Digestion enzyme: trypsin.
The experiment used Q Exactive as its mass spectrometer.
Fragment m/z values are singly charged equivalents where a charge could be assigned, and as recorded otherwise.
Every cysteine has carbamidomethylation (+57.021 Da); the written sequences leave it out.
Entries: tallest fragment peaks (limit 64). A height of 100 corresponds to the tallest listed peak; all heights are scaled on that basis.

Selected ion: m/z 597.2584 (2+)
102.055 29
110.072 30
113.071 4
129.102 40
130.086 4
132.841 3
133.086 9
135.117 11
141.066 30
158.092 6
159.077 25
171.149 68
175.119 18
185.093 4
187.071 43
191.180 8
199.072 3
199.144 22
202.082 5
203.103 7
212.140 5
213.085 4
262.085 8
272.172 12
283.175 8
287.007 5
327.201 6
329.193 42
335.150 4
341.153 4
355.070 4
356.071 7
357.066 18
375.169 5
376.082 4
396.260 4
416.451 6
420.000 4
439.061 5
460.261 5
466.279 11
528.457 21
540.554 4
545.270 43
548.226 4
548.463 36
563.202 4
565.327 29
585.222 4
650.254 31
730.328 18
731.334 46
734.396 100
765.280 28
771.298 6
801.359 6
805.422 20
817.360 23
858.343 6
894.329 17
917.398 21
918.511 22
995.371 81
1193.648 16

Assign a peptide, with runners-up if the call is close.
1. VVTEN(deam)GEECR 99%

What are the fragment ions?
| m/z | ion |
|---|---|
| 175.119 | y1 |
| 335.150 | y2 |
| 650.254 | y5 |
| 765.280 | y6 |
| 894.329 | y7 |
| 995.371 | y8 |
| 199.144 | b2 |
| 730.328 | b7 |
| 158.092 | y1-NH3 |
| 171.149 | a2 |
| 102.055 | imm. E |